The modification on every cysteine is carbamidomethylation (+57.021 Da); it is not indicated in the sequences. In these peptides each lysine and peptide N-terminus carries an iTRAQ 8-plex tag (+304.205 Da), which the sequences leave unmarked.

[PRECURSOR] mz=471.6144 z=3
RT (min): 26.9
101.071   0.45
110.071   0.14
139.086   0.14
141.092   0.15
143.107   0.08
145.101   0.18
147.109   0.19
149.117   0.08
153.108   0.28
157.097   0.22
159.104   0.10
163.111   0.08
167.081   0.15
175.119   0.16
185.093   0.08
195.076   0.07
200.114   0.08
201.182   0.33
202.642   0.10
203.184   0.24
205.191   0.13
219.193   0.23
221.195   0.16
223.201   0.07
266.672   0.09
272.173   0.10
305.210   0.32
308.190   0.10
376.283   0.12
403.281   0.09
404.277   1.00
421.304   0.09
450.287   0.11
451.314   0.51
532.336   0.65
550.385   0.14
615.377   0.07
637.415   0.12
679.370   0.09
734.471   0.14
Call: VQM[Oxidation]PSVK (confidence 99%)
Modifications: oxidation on M3 | Chemical formula: C48[13C]14H109N15[15N]2O17S | Monoisotopic mass: 1411.8318 Da | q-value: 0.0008 | Source protein: AHNAK nucleoprotein 2 (AHNAK2, A0A452EAM6) | Observed mass: 1411.821 Da | Order not fixed by the main ion series: none
What each peak is:
| m/z | ion |
|---|---|
| 101.071 | Imm-Q |
| 305.210 | tag ion |
| 376.283 | a1 |
| 404.277 | b1 |
| 451.314 | y1 |
| 532.336 | b2 |
| 550.385 | y2 |
| 615.377 | b3-CH4SO |
| 637.415 | y3 |
| 679.370 | b3 |
| 734.471 | y4 |

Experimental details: Species of origin: Capra hircus. enzyme=trypsin. MS used: Q Exactive HF.